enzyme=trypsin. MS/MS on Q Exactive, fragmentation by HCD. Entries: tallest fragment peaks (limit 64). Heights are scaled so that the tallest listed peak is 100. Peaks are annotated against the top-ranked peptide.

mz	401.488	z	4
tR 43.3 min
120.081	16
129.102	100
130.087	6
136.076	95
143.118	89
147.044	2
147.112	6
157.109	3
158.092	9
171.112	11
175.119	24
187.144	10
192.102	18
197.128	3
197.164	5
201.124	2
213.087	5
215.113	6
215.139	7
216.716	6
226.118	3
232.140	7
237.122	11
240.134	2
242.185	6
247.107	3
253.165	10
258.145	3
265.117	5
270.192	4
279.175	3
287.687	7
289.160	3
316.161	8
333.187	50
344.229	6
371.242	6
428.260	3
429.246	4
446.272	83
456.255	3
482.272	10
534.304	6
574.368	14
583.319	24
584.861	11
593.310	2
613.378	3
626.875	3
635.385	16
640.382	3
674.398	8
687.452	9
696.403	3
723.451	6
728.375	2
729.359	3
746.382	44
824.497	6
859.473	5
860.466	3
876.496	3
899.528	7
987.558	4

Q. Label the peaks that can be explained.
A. y1 = 175.12 | y2 = 232.14 | y3 = 333.19 | y4 = 446.27 | y5 = 574.37 | y5++ = 287.69 | y6 = 687.45 | y6++ = 344.23 | y8 = 899.53 | y10++ = 584.86 | y11++ = 635.39 | b2 = 171.11 | y1-H2O = 157.11 | y1-NH3 = 158.09 | y2-NH3 = 215.11 | y4-H2O = 428.26 | y4-NH3 = 429.25 | y5-NH3++ = 279.18 | b11-H2O++ = 626.88 | a2 = 143.12 | internal TL-CO = 187.14 | internal TL-H2O = 197.13 | internal PD = 213.09 | internal TL = 215.14 | internal YT-CO = 237.12 | internal LK = 242.19 | internal YT-H2O = 247.11 | internal YT = 265.12 | internal LR = 270.19 | internal TLR = 371.24 | internal LRPD = 482.27 | internal YTLR = 534.30 | immonium Y = 136.08

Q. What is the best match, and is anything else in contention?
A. GLYTLRPDLKITGR [99%]

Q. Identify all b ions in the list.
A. b2.

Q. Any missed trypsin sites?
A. Yes; the enzyme missed 1, after K10.

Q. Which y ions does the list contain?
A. y1, y2, y3, y4, y5, y6, y8, y10 and y11.

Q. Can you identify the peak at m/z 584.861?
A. It is y10++ at m/z 584.861: the last 10 residues (LRPDLKITGR), charge 2+.